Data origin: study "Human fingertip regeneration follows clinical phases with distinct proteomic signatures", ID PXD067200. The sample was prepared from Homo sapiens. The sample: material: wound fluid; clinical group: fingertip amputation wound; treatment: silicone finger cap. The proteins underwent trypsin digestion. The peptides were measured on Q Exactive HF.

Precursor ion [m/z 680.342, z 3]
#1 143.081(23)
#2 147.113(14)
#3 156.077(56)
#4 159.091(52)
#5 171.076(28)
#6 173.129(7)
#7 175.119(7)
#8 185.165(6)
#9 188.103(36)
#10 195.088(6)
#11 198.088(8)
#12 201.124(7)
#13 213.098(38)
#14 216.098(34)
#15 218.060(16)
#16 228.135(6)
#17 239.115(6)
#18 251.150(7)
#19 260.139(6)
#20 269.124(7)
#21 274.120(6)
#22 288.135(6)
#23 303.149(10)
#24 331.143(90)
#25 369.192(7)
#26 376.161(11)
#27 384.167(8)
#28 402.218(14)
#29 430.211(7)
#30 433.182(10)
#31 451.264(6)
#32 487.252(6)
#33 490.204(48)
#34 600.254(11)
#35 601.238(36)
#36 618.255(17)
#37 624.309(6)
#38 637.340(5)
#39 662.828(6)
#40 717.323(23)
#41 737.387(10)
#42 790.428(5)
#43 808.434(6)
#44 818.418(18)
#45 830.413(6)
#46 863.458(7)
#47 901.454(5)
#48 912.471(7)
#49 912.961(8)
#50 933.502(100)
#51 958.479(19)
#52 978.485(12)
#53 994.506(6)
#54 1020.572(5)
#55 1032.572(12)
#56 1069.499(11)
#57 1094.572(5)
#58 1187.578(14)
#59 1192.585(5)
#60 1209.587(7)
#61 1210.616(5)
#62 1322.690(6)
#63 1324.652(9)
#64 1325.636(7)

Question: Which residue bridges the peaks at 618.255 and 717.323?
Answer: The gap amounts to 99.068; the matching residue is valine (V) at residue mass 99.068.

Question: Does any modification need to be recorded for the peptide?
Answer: None.

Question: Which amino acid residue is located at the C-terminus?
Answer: Histidine (H)

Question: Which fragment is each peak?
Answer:
156.077 y1 +H
213.098 y2 +G
376.161 y3 +Y
433.182 y4 +G
490.204 y5 +G
618.255 y6 +Q
717.323 y7 +V
830.413 y8 +L
901.454 y9 +A
958.479 y10 +G
1187.578 y12 +TQ
1324.652 y13 +H
662.828 y13^2
912.471 y17^2
216.098 b2 +NT
1209.587 b11
1322.690 b12 +L
195.088 y2-H2O
601.238 y6-NH3
1069.499 y11-NH3
198.088 b2-H2O
384.167 b3-H2O
1192.585 b11-NH3
188.103 a2
173.129 internal-SI-CO
201.124 internal-SI
228.135 internal-VQ
239.115 internal-HT
251.150 internal-LH
260.139 internal-TW-CO
274.120 internal-WS
288.135 internal-TW
451.264 internal-SILH
159.091 imm W

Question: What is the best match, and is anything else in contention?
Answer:
#1 NTWSILHTQGALVQGGYGH (99%)